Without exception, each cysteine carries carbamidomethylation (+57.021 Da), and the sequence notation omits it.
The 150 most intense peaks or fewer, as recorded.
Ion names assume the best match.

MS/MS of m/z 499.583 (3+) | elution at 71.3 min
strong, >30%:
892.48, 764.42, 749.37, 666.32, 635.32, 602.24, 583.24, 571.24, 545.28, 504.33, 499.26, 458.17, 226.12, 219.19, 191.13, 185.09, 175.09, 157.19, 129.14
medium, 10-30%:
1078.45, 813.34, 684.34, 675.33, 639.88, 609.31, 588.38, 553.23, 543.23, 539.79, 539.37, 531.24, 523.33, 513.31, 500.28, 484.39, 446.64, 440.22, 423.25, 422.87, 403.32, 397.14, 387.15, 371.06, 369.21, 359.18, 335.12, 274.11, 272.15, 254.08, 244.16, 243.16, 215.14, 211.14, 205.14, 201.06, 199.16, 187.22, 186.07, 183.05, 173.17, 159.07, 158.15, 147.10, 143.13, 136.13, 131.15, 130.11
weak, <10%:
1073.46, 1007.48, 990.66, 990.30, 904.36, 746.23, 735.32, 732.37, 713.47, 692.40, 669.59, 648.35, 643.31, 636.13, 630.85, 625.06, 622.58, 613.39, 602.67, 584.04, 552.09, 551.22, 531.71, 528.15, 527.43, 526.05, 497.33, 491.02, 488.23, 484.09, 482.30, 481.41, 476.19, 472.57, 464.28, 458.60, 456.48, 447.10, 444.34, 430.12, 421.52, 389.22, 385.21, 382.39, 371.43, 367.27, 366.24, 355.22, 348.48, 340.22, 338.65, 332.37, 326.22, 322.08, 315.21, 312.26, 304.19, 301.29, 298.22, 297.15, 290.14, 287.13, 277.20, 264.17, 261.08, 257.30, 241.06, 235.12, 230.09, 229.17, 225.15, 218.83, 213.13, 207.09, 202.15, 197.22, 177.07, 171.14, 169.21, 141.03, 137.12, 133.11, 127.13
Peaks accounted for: 157.19 is y1-H2O | 175.09 is y1 | 191.13 is a2 | 219.19 is b2 | 272.15 is y2-H2O | 290.14 is y2 | 304.19 is a3 | 367.27 is b7^2 | 385.21 is y3-H2O | 403.32 is y3 | 497.33 is b9^2 | 504.33 is y4 | 539.79 is y9^2 | 583.24 is y10^2 | 635.32 is y5 | 636.13 is y5 isotope | 639.88 is y11^2 | 675.33 is y12^2 | 764.42 is y6 | 892.48 is y7 | 1007.48 is y8 | 1078.45 is y9
Peptide: FALSADKEMTLDR
Confidence: almost certain, 99%
PTMs: none | Monoisotopic mass: 1495.7341 Da | Precursor neutral mass: 1495.727 Da

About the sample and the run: Sample from Prymnesium parvum. Sample details: strain: 12B1; material: lyophilized cell pellet; extract: tryptic peptides (urea/SDS lysate). Proteins were subjected to digestion with trypsin. Acquisition details: instrument Orbitrap Fusion, fragmentation HCD. MS2 resolution: low (0.5 m/z tolerance).